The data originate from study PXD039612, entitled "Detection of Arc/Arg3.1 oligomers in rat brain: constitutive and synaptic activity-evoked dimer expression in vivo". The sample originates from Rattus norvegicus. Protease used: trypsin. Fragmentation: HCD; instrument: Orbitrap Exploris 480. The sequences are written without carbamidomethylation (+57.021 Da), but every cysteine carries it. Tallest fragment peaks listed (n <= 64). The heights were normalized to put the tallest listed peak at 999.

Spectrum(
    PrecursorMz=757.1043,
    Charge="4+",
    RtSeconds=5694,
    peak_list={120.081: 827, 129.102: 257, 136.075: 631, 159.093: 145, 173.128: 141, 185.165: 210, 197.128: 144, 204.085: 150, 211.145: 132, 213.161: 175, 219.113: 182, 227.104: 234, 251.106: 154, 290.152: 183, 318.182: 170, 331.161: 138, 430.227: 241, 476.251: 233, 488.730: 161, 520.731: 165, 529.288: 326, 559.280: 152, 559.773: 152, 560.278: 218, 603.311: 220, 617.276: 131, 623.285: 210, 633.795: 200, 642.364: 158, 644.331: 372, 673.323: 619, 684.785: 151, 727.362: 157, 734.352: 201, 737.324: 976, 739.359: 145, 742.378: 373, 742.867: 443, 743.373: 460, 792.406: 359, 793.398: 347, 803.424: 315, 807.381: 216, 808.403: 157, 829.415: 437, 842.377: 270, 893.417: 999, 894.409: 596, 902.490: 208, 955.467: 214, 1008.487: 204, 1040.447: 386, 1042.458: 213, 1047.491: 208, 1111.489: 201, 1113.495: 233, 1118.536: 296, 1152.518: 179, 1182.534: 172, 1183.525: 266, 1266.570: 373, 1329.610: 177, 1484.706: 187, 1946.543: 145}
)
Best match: SKDVVDYSEENFAIVFAAM[Oxidation]GVNM[Oxidation]ETAR
Conf.: high, 99%
Other contenders: none in contention
Mods: oxidation on M19 and oxidation on M23 | Precursor mass error: +1.2 ppm | Bond coverage: 16 of 26 | Organism: Rattus norvegicus | Observed mass: 3024.388 Da | Residues whose order the peaks leave open: S1-D3, F12-V15, G20-V21, E24-R27
Peak identities:
476.251: y4
623.285: y5
737.324: y6
893.417: y8
1040.447: y9
520.731: y9(2+)
1111.489: y10
1182.534: y11
1329.610: y12
331.161: b3
430.227: b4
529.288: b5
644.331: b6
807.381: b7
894.409: b8
1152.518: b10
1266.570: b11
829.415: y8-CH4SO
488.730: y9-CH4SO(2+)
1047.491: y10-CH4SO
1118.536: y11-CH4SO
185.165: int IV-CO
213.161: int IV
219.113: int FA
251.106: int YS
290.152: int FAA
318.182: int VFA
120.081: F immonium
136.075: Y immonium